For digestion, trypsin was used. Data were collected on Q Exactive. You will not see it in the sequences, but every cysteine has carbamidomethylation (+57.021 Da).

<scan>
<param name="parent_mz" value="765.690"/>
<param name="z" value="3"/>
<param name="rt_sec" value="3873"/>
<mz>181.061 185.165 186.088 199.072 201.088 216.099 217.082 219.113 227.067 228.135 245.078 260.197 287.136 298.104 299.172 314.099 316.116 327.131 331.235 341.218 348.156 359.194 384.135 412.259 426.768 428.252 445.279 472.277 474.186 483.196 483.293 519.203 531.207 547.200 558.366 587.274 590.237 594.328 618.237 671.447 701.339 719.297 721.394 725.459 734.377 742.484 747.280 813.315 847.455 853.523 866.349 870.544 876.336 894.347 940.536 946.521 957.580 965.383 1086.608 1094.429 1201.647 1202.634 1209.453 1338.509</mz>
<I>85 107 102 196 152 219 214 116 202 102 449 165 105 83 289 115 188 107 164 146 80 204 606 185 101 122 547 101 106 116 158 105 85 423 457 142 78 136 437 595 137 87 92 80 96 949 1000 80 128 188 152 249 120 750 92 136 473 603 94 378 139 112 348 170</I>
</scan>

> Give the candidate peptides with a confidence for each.
DMHYAEFAEDESQALLNAIK
Probability correct: 0.99

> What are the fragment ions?
int(NA) = 186.088 | int(ES-H2O) = 199.072 | int(AE) = 201.088 | int(SQ) = 216.099 | int(ES) = 217.082 | int(FA) = 219.113 | int(ED-H2O) = 227.067 | int(LN) = 228.135 | int(ED) = 245.078 | y2 = 260.197 | int(SQA) = 287.136 | int(AED-H2O) = 298.104 | int(LNA) = 299.172 | int(AED) = 316.116 | y3 = 331.235 | int(LLN) = 341.218 | int(AEF) = 348.156 | b3 = 384.135 | int(ALLN) = 412.259 | y4-NH3 = 428.252 | y4 = 445.279 | b8++ = 483.196 | a4 = 519.203 | b4 = 547.200 | y5 = 558.366 | a5 = 590.237 | b5 = 618.237 | y6 = 671.447 | y7-NH3 = 725.459 | y7 = 742.484 | b6 = 747.280 | y8-NH3 = 853.523 | a7 = 866.349 | y8 = 870.544 | b7-H2O = 876.336 | b7 = 894.347 | y9 = 957.580 | b8 = 965.383 | b9 = 1094.429 | y11 = 1201.647 | b10 = 1209.453 | b11 = 1338.509